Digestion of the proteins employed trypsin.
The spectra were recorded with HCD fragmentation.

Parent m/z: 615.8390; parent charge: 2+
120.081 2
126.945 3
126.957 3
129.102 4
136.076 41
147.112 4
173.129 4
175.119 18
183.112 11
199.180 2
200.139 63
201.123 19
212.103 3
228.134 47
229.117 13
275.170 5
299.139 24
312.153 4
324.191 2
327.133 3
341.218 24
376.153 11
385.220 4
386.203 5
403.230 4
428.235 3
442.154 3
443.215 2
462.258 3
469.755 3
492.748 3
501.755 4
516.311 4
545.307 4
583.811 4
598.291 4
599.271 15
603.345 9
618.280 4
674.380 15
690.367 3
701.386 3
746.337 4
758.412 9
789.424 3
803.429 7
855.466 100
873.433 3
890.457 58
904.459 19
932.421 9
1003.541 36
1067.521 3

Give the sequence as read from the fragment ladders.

The precursor appears at m/z 615.8390 with charge 2+; its neutral mass is 1229.663 Da.

y series (read from the C-terminus; start 19.018, water plus a proton):
y1 147.112: +128.094 = K
y2 275.170: +128.058 = Q
y3 403.230: +128.060 = Q
y4 516.311: +113.081 = L/I
y5 603.345: +87.034 = S
y6 674.380: +71.035 = A
y7 803.429: +129.049 = E
y8 890.457: +87.028 = S
y9 1003.541: +113.084 = L/I
MH+ exceeds the last y ion by 227.13, corresponding to a gap, perhaps A + R, or L/I + N, or Q + V

Beginning at a proton (1.007), read the b ions from the N-terminus:
b2 228.134: +227.127 = a gap, perhaps A + R, or L/I + N, or Q + V
b3 341.218: +113.084 = L/I

Combined: <227.127>LSEASLQQK. These steps give only the mass of each gap. I and L are not distinguished.

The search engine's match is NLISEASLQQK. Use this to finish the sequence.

- NL: calculated 227.127, observed 227.127
Peptide mass: 1229.662 Da (calculated).

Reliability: 99%
Assigned peaks: a2 = 200.139, y8 = 890.457, b2 = 228.134, y9 = 1003.541, b3 = 341.218, internal-IS = 201.123, y6 = 674.380, internal-IS-H2O = 183.112, y5 = 603.345, y7 = 803.429, y2 = 275.170, y3-NH3 = 386.203, internal-IS-CO = 173.129, y3-H2O = 385.220, y1 = 147.112, y3 = 403.230, y1-H2O = 129.102, y4 = 516.311, y8-NH3 = 873.433, b3-NH3 = 324.191